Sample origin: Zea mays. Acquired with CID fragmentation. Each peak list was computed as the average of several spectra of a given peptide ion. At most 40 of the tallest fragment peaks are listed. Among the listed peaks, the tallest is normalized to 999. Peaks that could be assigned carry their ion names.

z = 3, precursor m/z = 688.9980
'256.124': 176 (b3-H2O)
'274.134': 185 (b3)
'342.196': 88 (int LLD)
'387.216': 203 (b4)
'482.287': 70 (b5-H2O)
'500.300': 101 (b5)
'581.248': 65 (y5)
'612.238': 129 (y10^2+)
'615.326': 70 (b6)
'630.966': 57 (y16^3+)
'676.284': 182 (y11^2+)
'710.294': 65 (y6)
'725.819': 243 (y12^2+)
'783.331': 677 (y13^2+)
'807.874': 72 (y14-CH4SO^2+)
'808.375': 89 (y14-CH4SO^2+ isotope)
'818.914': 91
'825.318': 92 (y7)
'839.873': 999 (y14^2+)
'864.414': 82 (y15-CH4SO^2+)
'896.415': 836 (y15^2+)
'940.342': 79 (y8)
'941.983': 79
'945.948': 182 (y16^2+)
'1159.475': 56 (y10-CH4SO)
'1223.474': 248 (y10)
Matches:
1. SSVLLDVKPWDDETDM(ox)AK 99%
Calculated monoisotopic mass: 2063.9721 Da; Order not fixed by the main ion series: P9-W10, T14-K18